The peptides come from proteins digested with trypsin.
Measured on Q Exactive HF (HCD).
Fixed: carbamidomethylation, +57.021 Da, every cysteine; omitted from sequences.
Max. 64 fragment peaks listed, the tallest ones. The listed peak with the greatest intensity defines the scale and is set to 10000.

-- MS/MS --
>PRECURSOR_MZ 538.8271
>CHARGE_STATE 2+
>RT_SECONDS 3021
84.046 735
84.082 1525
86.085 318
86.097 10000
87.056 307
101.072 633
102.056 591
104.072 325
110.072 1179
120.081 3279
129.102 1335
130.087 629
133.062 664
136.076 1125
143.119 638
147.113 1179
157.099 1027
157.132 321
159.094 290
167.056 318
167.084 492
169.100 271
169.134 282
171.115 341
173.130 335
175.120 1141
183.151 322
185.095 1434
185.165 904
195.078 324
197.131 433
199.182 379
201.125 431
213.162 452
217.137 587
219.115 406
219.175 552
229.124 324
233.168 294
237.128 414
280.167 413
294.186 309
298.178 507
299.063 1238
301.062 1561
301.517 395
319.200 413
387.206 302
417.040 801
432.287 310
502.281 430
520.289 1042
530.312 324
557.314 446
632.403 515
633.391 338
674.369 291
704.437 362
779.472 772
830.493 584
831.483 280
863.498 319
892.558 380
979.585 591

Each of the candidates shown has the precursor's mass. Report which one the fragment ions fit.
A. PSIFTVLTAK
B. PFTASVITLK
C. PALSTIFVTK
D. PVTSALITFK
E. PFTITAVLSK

Final answer: A, PSIFTVLTAK.

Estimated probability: 99%
Peak labels: 147.11 (y1) | 319.20 (y3) | 432.29 (y4) | 632.40 (y6) | 779.47 (y7) | 892.56 (y8) | 979.59 (y9) | 185.10 (b2) | 298.18 (b3) | 129.10 (y1-H2O) | 130.09 (y1-NH3) | 201.13 (y2-NH3) | 167.08 (b2-H2O) | 280.17 (b3-H2O) | 157.10 (a2) | 530.31 (prec-NH3++) | 185.17 (VL-CO internal) | 213.16 (VL internal) | 84.08 (K-NH3 immonium) | 86.10 (L/I immonium) | 120.08 (F immonium)